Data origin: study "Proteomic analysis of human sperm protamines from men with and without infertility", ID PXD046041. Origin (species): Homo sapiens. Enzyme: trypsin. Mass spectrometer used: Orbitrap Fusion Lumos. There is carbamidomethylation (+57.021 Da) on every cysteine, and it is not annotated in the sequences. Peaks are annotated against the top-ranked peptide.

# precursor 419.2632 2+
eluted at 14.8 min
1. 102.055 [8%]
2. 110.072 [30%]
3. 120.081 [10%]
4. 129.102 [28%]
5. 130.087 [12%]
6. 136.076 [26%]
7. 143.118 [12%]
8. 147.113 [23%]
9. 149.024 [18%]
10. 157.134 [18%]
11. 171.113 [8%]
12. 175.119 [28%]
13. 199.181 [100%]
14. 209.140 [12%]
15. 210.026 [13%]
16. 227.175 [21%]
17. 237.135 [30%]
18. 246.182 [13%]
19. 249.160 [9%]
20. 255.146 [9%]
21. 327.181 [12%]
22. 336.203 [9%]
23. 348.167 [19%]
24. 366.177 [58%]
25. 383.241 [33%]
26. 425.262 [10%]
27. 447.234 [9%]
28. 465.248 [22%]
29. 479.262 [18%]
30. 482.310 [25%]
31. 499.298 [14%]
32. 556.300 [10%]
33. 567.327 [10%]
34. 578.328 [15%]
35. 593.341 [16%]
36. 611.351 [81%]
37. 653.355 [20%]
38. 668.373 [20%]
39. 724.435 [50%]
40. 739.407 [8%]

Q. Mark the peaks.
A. 147.113 [y1 +K], 246.182 [y2 +V], 383.241 [y3 +H], 482.310 [y4 +V], 611.351 [y5 +E], 724.435 [y6 +L], 227.175 [b2 +LL], 129.102 [y1-H2O], 130.087 [y1-NH3], 593.341 [y5-H2O], 199.181 [a2], 209.140 [internal-VH-CO], 237.135 [internal-VH], 336.203 [internal-VHV], 348.167 [internal-EVH-H2O], 366.177 [internal-EVH], 465.248 [internal-EVHV], 479.262 [internal-LEVH], 102.055 [imm E], 110.072 [imm H]

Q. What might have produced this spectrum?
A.
1. LLEVHVK [firm]

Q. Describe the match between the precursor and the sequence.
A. The m/z should be 419.2633 in theory, so the error is -0.2 ppm.

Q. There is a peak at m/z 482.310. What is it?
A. m/z 482.310 corresponds to y4, i.e. the last 4 residues (VHVK), charge 1+.